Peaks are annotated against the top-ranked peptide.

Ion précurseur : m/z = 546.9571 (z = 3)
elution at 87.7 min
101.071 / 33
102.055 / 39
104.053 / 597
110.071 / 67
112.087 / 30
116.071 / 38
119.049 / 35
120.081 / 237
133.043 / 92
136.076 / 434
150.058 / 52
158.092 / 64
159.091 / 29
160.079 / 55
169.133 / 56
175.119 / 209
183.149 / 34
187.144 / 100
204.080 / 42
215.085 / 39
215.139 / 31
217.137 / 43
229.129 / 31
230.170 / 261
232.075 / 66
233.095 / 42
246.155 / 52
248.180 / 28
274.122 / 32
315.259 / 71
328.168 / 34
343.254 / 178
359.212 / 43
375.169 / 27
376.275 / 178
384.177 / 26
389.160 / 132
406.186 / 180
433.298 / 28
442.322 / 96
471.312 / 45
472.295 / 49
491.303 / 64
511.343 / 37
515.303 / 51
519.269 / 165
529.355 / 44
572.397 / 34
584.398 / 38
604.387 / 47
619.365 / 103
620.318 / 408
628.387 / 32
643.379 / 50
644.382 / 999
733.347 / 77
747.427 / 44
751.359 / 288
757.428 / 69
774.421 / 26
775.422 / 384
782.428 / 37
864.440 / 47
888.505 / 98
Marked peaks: 175.12 y1, 246.16 y2, 406.19 y3, 519.27 y4, 620.32 y5, 751.36 y6, 864.44 y7, 343.25 b1, 442.32 b2, 529.36 b3, 644.38 b4, 775.42 b5, 888.51 b6, 158.09 y1-NH3, 229.13 y2-NH3, 389.16 y3-NH3, 733.35 y6-H2O, 511.34 b3-H2O, 315.26 a1, 747.43 a5, 187.14 int. TI-CO, 204.08 int. C(cam)A-CO, 215.09 int. MT-H2O, 215.14 int. TI, 232.08 int. C(cam)A, 233.10 int. MT, 274.12 int. IC(cam), 375.17 int. TIC(cam), 104.05 M immonium, 112.09 R-NH3 immonium, 133.04 C(cam) immonium, 230.17 cleaved tag
Best match: (tmt)-IVSDMLMTIC(cam)AR (0.99)
PTMs: a TMT 6/10/11-plex tag on the N-terminus and carbamidomethylation on C10
Intensity explained: 70%
Bond coverage: 11 of 11
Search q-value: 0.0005
Protein: Talin 1 (TLN1, I3K0F0)
Position in protein: 107-118

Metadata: Species of origin: Oreochromis niloticus niloticus. Nile tilapia were infected with a virulent Streptococcus agalactiae strain (HN016) or its attenuated passage-derived strain (YM001), alongside uninfected controls, to study how the pathogen causes acute meningitis. Host tissues were analysed by TMT-labelled quantitative proteomics with high-pH peptide fractionation. Sample conditions: fraction: 10. Proteolytic enzyme: trypsin. Note that the data were acquired on Q Exactive with HCD fragmentation.